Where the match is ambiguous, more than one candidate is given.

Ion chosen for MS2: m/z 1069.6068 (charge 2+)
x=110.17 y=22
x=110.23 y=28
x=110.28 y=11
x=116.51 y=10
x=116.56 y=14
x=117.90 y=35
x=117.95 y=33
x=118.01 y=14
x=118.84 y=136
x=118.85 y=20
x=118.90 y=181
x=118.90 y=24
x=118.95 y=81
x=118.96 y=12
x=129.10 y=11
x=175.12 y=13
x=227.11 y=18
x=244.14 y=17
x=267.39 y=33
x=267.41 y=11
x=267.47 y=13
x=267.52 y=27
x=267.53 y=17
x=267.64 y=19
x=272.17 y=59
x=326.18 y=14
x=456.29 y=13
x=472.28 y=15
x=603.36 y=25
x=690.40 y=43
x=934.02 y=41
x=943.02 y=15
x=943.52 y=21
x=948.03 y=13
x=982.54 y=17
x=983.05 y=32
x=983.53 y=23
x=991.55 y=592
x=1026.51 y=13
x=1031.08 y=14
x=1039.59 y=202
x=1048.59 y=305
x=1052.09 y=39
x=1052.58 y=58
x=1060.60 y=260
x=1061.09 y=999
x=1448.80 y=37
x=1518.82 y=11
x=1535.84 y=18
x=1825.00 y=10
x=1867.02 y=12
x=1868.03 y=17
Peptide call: SRVLFPLGLGHAAEYVRPR (confidence 90%)
Calculated monoisotopic mass: 2137.1909 Da; Precursor mass error: +3.8 ppm; Intensity explained: 45%; Backbone bonds with an ion: 6 of 18; Source protein: Ubiquinone biosynthesis monooxygenase COQ6, mitochondrial (COQ6, Q9Y2Z9); Residues whose order the peaks leave open: S1-R2, V3-L4, P6-E14, Y15-R17
Explained peaks:
m/z 175.12: y1
m/z 272.17: y2
m/z 690.40: y5
m/z 1535.84: y14
m/z 948.03: y17 2+
m/z 244.14: b2
m/z 456.29: b4
m/z 603.36: b5
m/z 1448.80: b14
m/z 1867.02: b17
m/z 934.02: b17 2+
m/z 982.54: b18 2+
m/z 1518.82: y14-NH3
m/z 227.11: b2-NH3
m/z 326.18: b3-NH3
m/z 1060.60: precursor-H2O 2+
m/z 1061.09: precursor-NH3 2+
m/z 983.05: b18 2+ isotope
m/z 1868.03: b17 isotope

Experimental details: Sample species: Homo sapiens. Recorded for this sample: material: right atrium biopsy; clinical group: mitral valve regurgitation; fraction: 7. The proteins underwent trypsin digestion. The fragmentation method was HCD, and the measurements were made on Q Exactive.